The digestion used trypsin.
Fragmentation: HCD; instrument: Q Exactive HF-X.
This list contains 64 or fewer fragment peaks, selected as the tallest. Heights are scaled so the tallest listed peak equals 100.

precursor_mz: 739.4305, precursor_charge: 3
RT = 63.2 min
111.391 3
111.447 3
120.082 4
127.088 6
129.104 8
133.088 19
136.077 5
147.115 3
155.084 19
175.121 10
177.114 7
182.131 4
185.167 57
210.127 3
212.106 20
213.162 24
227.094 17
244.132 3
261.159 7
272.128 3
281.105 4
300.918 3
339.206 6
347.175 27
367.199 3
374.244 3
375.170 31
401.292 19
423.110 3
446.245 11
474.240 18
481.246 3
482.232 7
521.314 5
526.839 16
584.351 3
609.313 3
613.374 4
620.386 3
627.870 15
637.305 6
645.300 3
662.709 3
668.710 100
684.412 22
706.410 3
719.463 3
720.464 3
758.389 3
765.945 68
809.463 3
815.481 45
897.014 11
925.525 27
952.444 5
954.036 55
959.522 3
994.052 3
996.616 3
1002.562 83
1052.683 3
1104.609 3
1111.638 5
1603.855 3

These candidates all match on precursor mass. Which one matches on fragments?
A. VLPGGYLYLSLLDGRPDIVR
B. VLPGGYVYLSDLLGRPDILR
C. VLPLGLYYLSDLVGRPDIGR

(B)

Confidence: 99%
Fragment annotation:
| m/z | ion |
|---|---|
| 127.09 | int. PG-28 |
| 136.08 | Imm-Y |
| 155.08 | int. PG |
| 175.12 | y1 |
| 185.17 | a2 |
| 212.11 | int. PGG |
| 213.16 | b2 |
| 375.17 | int. PGGY |
| 401.29 | y3 |
| 474.24 | int. PGGYV |
| 526.84 | y9^2 |
| 584.35 | y10^2 |
| 613.37 | y5 |
| 627.87 | y11^2 |
| 637.31 | int. PGGYVY |
| 668.71 | y18^3 |
| 684.41 | y12^2 |
| 706.41 | y19^3 |
| 765.95 | y13^2 |
| 815.48 | y14^2 |
| 897.01 | y15^2 |
| 925.53 | y16^2 |
| 954.04 | y17^2 |
| 994.05 | y18-17^2 |
| 1002.56 | y18^2 |